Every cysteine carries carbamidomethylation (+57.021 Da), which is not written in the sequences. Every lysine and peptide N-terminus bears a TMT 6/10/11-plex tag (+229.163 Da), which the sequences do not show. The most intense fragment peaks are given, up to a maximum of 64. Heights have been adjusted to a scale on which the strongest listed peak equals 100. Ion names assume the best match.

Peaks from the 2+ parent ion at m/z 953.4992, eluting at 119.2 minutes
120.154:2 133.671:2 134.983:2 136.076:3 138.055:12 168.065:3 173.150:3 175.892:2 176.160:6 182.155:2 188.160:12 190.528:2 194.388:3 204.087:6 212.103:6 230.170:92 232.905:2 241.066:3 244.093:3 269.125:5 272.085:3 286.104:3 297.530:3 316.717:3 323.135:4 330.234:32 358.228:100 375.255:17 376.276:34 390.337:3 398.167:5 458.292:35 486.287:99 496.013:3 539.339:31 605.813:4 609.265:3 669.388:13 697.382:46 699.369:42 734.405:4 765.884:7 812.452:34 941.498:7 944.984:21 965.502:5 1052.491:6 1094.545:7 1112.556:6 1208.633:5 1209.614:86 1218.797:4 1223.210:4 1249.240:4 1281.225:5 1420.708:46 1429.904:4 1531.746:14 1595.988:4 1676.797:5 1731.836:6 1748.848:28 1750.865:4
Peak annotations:
376.276 → y1
539.339 → y2
699.369 → y3
812.452 → y4
941.498 → y5
1112.556 → y7
1209.614 → y8
1420.708 → y10
358.228 → b1
486.287 → b2
697.382 → b4
965.502 → b7
1094.545 → b8
1531.746 → y11-NH3
765.884 → y11-H2O++
330.234 → a1
458.292 → a2
669.388 → a4
944.984 → p-NH3++
212.103 → internal PN
244.093 → internal NE
269.125 → internal NPG
398.167 → internal PGNE
609.265 → internal PNPGNE
136.076 → imm Y
230.170 → intact tag
Peptide call: QQPNPGNELCYK
Certainty: 0.99
Close rivals: none close
Modified residues: only the fixed ones
Formula: C77[13C]8H134N20[15N]2O25S
Precursor error: +1.0 ppm
Matched intensity: 81%
Backbone bonds with an ion: 9 of 11
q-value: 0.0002
Organism: Homo sapiens
Neutral mass: 1904.984 Da
Order taken from the database: P3-N4, G6-N7

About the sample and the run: Sampled organism(s): Homo sapiens. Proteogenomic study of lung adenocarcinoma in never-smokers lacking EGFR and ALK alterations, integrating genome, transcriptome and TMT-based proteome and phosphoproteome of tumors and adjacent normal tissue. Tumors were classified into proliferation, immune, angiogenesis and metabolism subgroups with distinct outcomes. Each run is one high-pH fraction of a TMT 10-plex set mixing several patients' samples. Experimental condition: material: lung tissue; clinical group: never-smoker lung adenocarcinoma without EGFR or ALK alteration; extract: tryptic peptides, high-pH reversed-phase fraction, global proteome; fraction: 10. Proteolysis: trypsin. Instrument: Q Exactive; fragmentation: HCD.